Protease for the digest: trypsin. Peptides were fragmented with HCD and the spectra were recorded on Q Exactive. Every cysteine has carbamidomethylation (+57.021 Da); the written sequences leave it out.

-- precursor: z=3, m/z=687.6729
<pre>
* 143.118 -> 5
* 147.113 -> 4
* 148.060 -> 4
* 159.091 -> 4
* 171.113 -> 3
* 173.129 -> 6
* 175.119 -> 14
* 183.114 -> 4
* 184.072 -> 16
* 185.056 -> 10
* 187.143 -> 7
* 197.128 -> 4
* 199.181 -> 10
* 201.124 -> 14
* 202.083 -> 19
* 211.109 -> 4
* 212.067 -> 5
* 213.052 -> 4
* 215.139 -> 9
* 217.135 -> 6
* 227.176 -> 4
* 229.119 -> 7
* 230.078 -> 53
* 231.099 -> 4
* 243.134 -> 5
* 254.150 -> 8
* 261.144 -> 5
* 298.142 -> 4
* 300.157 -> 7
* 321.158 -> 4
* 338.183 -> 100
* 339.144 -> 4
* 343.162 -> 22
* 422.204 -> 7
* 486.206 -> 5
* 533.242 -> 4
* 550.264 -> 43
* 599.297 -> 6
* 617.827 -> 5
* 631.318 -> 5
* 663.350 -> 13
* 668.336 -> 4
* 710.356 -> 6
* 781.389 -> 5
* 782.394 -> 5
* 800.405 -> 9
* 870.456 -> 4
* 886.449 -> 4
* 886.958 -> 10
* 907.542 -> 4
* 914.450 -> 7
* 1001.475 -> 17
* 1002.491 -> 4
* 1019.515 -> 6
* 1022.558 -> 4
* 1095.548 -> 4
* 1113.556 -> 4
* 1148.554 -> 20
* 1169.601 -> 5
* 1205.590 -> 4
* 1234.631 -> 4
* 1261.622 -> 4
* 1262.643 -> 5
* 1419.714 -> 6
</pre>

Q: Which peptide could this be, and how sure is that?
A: NDIEGLGTLFSNHIPDYR
Estimated probability: 0.99
Other possibilities: none found

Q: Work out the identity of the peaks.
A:
* 338.183 = y2
* 230.078 = b2
* 550.264 = y4
* 343.162 = b3
* 1148.554 = y9
* 202.083 = a2
* 1001.475 = y8
* 175.119 = y1
* 201.124 = DI-CO internal
* 663.350 = y5
* 215.139 = TL internal
* 800.405 = y6
* 229.119 = DI internal
* 300.157 = IEG internal
* 914.450 = y7
* 187.143 = TL-CO internal
* 1419.714 = y12
* 710.356 = y12++
* 243.134 = IE internal
* 143.118 = GL-CO internal
* 782.394 = y6-H2O
* 631.318 = y10++
* 212.067 = b2-H2O
* 1261.622 = b12
* 197.128 = TL-H2O internal
* 321.158 = y2-NH3
* 533.242 = y4-NH3
* 213.052 = b2-NH3
* 339.144 = SNH internal
* 171.113 = GL internal

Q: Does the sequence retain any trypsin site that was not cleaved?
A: No, none.

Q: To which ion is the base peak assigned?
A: At m/z 338.183: y2, corresponding to the last 2 residues (YR), charge 1+.

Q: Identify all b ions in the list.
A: b2, b3 and b12.